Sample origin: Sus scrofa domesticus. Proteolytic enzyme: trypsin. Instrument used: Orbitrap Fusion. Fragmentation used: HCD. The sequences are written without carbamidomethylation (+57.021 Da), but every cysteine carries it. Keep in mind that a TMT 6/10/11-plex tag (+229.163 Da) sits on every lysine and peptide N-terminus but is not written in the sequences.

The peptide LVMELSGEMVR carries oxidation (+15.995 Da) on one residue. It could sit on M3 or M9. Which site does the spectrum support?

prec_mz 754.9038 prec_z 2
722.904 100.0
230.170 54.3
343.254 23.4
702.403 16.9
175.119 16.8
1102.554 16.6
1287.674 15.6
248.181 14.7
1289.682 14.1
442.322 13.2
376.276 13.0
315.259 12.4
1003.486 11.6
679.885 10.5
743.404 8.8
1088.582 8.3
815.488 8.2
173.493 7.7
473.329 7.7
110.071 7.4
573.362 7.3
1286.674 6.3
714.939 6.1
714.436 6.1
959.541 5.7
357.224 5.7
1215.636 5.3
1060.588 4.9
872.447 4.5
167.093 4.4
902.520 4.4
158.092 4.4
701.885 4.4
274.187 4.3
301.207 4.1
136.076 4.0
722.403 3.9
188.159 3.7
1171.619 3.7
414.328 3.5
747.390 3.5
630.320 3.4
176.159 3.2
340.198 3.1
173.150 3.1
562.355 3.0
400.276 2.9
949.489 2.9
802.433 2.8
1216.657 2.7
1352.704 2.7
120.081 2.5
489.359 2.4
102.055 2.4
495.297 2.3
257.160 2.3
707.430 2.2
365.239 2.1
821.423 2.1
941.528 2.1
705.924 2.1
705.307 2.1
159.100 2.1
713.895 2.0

Modification at M9 explains b4 at 702.403, b5 at 815.488 and b8 at 1088.582; modification at M3 does not. It sits on M9: LVMELSGEM[Oxidation]VR.

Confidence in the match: firm
Identified fragments: 722.904 p-64^2, 230.170 intact tag, 343.254 b1, 702.403 b4, 175.119 y1, 1102.554 y10-64, 442.322 b2, 315.259 a1, 1003.486 y9-64, 743.404 y7-64, 1088.582 b8, 815.488 b5, 573.362 b3, 959.541 b7, 357.224 y3-64, 1060.588 a8, 872.447 y8-64, 902.520 b6, 158.092 y1-17, 274.187 y2, 1171.619 b9-64, 414.328 a2, 630.320 y6-64, 102.055 imm E, 257.160 y2-17, 941.528 b7-18